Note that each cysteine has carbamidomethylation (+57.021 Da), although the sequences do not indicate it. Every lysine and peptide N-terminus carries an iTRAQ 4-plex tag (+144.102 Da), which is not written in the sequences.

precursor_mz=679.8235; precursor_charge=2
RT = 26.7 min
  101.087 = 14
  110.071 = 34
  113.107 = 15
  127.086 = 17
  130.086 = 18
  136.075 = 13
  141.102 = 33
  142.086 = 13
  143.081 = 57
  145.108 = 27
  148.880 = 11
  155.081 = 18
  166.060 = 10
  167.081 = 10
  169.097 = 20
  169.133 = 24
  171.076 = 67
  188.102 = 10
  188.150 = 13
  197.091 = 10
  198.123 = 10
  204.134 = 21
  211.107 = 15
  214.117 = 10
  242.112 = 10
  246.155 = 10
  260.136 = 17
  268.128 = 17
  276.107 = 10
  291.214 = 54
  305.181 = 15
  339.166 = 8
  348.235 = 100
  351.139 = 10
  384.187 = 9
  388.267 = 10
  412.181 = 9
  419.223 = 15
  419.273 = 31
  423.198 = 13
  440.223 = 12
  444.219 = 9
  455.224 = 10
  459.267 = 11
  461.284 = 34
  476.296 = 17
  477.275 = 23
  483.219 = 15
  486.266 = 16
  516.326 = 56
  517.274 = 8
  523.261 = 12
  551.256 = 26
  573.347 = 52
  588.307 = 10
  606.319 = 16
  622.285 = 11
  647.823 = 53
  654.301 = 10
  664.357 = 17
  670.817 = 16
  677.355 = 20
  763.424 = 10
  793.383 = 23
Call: ETCFAEEGK, probable, 90%
Molecular formula: C52[13C]6H91N13[15N]2O20S
Share of listed intensity explained: 22%
Organism: Homo sapiens
Precursor neutral mass: 1357.632 Da
Interpreted peaks:
  101.087 = 14 = none
  110.071 = 34 = none
  113.107 = 15 = none
  127.086 = 17 = none
  130.086 = 18 = none
  136.075 = 13 = none
  141.102 = 33 = none
  142.086 = 13 = none
  143.081 = 57 = none
  145.108 = 27 = cleaved tag
  148.880 = 11 = none
  155.081 = 18 = none
  166.060 = 10 = none
  167.081 = 10 = none
  169.097 = 20 = none
  169.133 = 24 = none
  171.076 = 67 = none
  188.102 = 10 = none
  188.150 = 13 = none
  197.091 = 10 = none
  198.123 = 10 = none
  204.134 = 21 = none
  211.107 = 15 = none
  214.117 = 10 = none
  242.112 = 10 = none
  246.155 = 10 = a1
  260.136 = 17 = none
  268.128 = 17 = none
  276.107 = 10 = none
  291.214 = 54 = y1
  305.181 = 15 = none
  339.166 = 8 = none
  348.235 = 100 = y2
  351.139 = 10 = none
  384.187 = 9 = none
  388.267 = 10 = none
  412.181 = 9 = none
  419.223 = 15 = none
  419.273 = 31 = none
  423.198 = 13 = none
  440.223 = 12 = none
  444.219 = 9 = none
  455.224 = 10 = none
  459.267 = 11 = y3-18
  461.284 = 34 = none
  476.296 = 17 = none
  477.275 = 23 = y3
  483.219 = 15 = none
  486.266 = 16 = none
  516.326 = 56 = none
  517.274 = 8 = none
  523.261 = 12 = none
  551.256 = 26 = none
  573.347 = 52 = none
  588.307 = 10 = y4-18
  606.319 = 16 = y4
  622.285 = 11 = none
  647.823 = 53 = none
  654.301 = 10 = none
  664.357 = 17 = none
  670.817 = 16 = parent-18^2
  677.355 = 20 = y5
  763.424 = 10 = none
  793.383 = 23 = none

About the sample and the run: The sample material stems from Homo sapiens. Sample conditions: material: brain vessel tissue; groups in itraq mix: control and three intracranial aneurysm subgroups (pooled). The proteins were cleaved with trypsin. Precursors were fragmented using HCD; instrument: LTQ Orbitrap.